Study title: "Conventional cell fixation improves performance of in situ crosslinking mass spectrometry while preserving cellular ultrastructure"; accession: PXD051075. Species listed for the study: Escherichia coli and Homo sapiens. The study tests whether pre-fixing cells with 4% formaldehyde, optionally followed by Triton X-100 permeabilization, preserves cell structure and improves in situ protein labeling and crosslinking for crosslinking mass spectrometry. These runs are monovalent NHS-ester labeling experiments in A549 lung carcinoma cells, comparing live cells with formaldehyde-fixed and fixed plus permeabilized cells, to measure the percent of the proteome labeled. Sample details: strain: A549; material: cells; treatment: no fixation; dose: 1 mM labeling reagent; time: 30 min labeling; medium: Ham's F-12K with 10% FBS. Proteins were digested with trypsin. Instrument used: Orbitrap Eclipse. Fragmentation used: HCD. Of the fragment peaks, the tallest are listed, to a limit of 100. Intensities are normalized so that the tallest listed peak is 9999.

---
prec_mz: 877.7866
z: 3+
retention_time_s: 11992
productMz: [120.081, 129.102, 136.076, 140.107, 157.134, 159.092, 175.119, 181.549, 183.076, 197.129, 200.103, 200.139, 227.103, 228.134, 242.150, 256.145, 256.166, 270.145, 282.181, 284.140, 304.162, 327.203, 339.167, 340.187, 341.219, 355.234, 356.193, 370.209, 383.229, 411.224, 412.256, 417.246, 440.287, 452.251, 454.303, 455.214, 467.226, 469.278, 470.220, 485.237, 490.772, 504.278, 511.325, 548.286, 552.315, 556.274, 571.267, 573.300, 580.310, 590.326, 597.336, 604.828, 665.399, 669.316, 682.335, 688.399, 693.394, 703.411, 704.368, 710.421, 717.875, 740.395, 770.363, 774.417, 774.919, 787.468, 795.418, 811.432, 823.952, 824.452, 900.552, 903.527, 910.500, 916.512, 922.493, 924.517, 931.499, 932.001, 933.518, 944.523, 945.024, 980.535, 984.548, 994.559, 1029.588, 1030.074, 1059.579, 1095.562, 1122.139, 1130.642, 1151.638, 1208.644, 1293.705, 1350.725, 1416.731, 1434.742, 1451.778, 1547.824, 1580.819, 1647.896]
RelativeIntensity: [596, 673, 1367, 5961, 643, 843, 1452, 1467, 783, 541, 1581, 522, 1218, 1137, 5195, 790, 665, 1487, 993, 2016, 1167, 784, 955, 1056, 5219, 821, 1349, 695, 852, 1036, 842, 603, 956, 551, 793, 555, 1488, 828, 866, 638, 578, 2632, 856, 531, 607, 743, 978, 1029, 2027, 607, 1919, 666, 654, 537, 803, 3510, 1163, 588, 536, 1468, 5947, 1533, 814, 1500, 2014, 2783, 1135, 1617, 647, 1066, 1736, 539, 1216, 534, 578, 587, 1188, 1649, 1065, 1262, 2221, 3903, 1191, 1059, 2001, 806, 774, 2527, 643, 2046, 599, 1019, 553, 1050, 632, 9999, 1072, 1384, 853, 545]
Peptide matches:
#1 AQPWWTPK(prop)ETGYTELVK(prop)SLER | probable, 90%
Calculated monoisotopic mass: 2630.3381 Da | Bonds covered: 16 of 20 | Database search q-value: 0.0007 | Species: Homo sapiens | Measured neutral mass: 2630.338 Da | Order not shown by the fragments: A1-Q2, P3-W5, P7-K8
Fragment ions: immonium Y (136.076), immonium W (159.092), y1 (175.119), b2-NH3 (183.076), b2 (200.103), y2 (304.162), int. TPK(prop) (383.229), int. PK(prop)E (411.224), y3 (417.246), int. PWW (470.220), y4 (504.278), int. PWWT (571.267), b5 (669.316), y5 (688.399), y12-NH3++ (717.875), b6 (770.363), y6 (787.468), y7 (900.552), y15-H2O++ (922.493), y15++ (931.499), y15++ isotope (932.001), y8 (1029.588), y9 (1130.642), y10 (1293.705), y11 (1350.725), y12-NH3 (1434.742), y12 (1451.778), y13 (1580.819)